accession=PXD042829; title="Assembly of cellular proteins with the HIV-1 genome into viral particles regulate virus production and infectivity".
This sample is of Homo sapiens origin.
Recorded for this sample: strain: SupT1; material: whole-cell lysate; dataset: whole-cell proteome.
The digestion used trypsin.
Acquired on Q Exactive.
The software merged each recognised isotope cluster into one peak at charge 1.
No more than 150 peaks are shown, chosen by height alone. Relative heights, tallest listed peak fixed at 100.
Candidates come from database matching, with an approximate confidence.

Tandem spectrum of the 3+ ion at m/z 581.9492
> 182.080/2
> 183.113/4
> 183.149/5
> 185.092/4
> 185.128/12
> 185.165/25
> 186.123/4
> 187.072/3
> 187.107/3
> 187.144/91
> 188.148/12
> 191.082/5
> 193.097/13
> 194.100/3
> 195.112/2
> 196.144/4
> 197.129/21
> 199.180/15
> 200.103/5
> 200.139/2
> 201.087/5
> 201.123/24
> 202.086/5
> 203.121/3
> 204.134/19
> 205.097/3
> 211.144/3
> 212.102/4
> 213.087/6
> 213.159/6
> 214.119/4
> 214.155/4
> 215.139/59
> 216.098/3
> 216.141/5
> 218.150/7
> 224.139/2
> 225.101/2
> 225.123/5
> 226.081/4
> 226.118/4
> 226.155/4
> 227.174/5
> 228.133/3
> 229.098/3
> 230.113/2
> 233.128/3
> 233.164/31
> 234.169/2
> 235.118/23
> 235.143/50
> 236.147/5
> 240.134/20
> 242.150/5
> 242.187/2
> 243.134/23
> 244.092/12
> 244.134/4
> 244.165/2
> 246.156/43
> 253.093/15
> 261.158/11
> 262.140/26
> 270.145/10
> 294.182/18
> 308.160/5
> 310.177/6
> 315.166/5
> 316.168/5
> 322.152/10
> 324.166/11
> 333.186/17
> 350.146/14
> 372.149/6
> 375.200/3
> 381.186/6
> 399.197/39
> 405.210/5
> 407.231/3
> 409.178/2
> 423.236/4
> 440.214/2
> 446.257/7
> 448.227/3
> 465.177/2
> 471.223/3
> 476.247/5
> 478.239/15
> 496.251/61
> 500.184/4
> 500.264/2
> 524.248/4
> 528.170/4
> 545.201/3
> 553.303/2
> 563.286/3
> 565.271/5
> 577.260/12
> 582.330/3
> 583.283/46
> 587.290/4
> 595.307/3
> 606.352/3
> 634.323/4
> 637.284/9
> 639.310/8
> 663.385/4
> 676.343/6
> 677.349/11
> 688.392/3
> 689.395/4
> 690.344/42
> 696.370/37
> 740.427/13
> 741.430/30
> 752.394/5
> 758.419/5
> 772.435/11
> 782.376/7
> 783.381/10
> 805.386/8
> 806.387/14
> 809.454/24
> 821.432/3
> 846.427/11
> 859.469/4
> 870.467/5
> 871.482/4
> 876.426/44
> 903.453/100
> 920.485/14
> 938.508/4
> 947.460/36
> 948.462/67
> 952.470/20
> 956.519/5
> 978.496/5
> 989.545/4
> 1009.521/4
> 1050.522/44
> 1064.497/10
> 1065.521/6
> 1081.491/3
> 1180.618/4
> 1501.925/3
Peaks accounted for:
y2	262.14
y3	399.20
y3++	200.10
y4	496.25
y6	696.37
y7	809.45
y3-H2O	381.19
y4-H2O	478.24
y5-H2O	565.27
y8-NH3	920.49
y12-H2O++	639.31
a2	235.14
a2 iso1	236.15
Likeliest peptide: VYWDN(deam)GAQIISPHDK (medium, 75%) or VYWDNGAQ(deam)IISPHDK (very low, 15%)
The site of the modification is ambiguous.
Protein's organism: Homo sapiens